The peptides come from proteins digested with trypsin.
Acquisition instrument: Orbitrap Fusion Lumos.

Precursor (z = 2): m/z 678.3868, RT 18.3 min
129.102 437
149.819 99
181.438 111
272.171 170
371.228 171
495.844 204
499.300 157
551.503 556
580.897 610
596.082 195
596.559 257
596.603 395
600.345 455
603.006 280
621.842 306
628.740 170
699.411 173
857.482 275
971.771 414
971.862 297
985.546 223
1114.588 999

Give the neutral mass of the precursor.
In daltons, 1354.759, from (m/z − 1.00728) × 2.

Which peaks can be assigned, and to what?
1114.588 → y10
600.345 → y5
621.842 → y11^2+
857.482 → b8
985.546 → y9
699.411 → y6
371.228 → b3
272.171 → y2
499.300 → y4

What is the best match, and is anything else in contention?
1) IKEQSAVTNLPR, probability 0.99

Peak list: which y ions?
y2, y4, y5, y6, y9, y10 and y11.

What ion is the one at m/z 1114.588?
That peak, m/z 1114.588, is y10: the last 10 residues (EQSAVTNLPR), charge 1+.